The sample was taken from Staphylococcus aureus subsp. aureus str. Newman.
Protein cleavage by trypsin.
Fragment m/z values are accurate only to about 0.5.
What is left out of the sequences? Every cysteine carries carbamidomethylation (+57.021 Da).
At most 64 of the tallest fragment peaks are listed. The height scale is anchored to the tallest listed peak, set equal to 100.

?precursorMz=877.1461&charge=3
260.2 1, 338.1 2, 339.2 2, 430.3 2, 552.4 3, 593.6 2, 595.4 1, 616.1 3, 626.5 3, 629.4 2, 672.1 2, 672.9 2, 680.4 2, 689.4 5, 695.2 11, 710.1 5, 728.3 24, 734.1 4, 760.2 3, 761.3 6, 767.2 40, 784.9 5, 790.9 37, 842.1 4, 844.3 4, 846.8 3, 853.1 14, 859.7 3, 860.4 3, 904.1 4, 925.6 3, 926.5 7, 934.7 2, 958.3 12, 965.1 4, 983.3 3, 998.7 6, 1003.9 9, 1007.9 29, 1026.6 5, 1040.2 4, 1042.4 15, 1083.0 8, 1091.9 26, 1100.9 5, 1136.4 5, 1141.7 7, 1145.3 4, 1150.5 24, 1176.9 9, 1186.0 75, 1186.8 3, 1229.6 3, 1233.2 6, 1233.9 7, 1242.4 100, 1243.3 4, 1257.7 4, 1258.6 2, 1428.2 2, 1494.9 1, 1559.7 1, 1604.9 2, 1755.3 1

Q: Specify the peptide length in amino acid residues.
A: Residues: 24.

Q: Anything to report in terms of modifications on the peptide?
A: None.

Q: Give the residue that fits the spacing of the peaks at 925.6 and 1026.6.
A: The gap equals 101.0 and corresponds to threonine (T), which has a residue mass of 101.0.

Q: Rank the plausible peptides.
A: EGDTYVIPHVHELLTPLVSVVALQ (0.99)

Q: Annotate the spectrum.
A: 260.2 is y2, 430.3 is y4, 680.4 is b12-H2O++, 689.4 is b12++, 695.2 is b19-H2O+++, 728.3 is b20-H2O+++, 767.2 is b21+++, 790.9 is b22+++, 853.1 is b15++, 925.6 is y9, 926.5 is y17++, 958.3 is b17++, 983.3 is y18++, 998.7 is b18-H2O++, 1007.9 is b18++, 1026.6 is y10, 1042.4 is b19-H2O++, 1091.9 is b20-H2O++, 1100.9 is b20++, 1150.5 is b21++, 1176.9 is b22-H2O++, 1186.0 is b22++, 1233.2 is b23-H2O++, 1242.4 is b23++